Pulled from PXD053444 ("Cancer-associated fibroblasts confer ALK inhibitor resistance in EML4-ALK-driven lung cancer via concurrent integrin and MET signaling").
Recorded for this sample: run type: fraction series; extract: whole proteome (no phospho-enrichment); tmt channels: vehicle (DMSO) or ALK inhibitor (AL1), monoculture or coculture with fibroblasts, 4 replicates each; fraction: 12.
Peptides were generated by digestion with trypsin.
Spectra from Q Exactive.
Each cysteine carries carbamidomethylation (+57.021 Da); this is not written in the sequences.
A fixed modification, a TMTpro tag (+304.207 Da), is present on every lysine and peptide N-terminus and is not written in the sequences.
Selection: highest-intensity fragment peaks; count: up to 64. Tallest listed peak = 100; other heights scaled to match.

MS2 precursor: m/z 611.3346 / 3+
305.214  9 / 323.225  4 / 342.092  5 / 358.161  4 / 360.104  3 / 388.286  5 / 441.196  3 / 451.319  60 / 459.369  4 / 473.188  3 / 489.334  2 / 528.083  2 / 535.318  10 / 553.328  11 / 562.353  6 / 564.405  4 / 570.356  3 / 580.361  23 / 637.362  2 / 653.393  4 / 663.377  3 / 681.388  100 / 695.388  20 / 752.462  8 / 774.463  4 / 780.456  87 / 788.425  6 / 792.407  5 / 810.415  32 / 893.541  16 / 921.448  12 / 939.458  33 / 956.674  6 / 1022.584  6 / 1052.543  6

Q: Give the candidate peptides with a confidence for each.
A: FTQVLEDDEK [99%]

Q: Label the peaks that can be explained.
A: 681.388 is b3; 780.456 is b4; 451.319 is y1; 939.458 is y5; 810.415 is y4; 580.361 is y2; 695.388 is y3; 893.541 is b5; 921.448 is y5-H2O; 553.328 is b2; 535.318 is b2-H2O; 305.214 is tag ion; 752.462 is a4; 562.353 is y2-H2O; 1052.543 is y6; 1022.584 is b6; 342.092 is internal-EDD-H2O; 792.407 is y4-H2O; 653.393 is a3; 358.161 is internal-LED; 663.377 is b3-H2O; 360.104 is internal-EDD; 473.188 is internal-LEDD

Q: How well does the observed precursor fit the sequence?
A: Theoretical m/z 611.3360; mass error -2.2 ppm.